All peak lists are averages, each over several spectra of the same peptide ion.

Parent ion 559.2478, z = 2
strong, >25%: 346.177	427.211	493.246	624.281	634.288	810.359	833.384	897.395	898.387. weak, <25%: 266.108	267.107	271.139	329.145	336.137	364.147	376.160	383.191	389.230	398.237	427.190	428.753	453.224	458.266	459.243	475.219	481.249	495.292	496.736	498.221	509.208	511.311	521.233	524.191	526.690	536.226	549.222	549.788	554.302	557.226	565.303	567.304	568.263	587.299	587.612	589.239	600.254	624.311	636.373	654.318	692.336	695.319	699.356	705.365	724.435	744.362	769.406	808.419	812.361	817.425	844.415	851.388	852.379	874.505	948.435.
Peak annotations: y3 at 346.177 | y4 at 493.246 | y5 at 624.281 | y6 at 810.359 | y7 at 897.395 | y3-NH3 at 329.145 | internal MFG at 336.137 | y7 iso1 at 898.387
Best candidate: GYSWMFGNR (very strong, 99%)
PTMs: none; Molecular formula: C51H68N14O13S; Theoretical neutral mass: 1116.4811 Da; Matched intensity: 29%; Order taken from the database: G1-Y2, G7-R9

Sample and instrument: Sample organism: Zea mays. Fragmentation by CID.